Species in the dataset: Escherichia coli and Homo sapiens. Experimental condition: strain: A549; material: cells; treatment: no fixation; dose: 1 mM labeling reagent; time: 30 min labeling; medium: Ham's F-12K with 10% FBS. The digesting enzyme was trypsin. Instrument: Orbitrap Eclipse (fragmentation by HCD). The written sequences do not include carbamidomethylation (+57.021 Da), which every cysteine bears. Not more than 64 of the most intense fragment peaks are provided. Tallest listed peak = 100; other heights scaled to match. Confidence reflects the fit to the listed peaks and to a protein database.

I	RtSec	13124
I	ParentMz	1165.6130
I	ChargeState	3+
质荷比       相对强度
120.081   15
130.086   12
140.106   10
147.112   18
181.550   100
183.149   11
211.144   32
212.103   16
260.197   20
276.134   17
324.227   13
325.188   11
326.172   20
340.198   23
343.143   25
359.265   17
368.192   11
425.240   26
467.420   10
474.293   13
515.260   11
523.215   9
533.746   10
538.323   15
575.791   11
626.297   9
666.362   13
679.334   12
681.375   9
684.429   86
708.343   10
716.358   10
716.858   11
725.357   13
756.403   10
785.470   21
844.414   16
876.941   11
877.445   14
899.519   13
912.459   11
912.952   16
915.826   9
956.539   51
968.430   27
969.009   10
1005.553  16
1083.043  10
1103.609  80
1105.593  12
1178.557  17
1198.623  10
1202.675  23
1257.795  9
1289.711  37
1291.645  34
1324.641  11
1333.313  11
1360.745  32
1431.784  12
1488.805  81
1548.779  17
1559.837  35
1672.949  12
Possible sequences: {"DNPNK(+56.03)PMNPLITGVFGAIAGAASVFGNTPLDVIK": 0.40, "anything else": 0.60}
Neutral mass: 3493.817 Da
Matched peaks:
imm(F) 120.081
y1-NH3 130.086
y1 147.112
int PL-CO 183.149
int PL 211.144
int NP 212.103
y2 260.197
int FGA 276.134
int PLI 324.227
int NPL 325.188
int PLD 326.172
int PMN 343.143
y3 359.265
int PLDV 425.240
y4 474.293
int PLDVI 538.323
int PMNPLI 666.362
y6 684.429
y7 785.470
y8 899.519
y9 956.539
y10 1103.609
y11 1202.675
y12 1289.711
y13 1360.745
y14 1431.784
y15 1488.805
y16 1559.837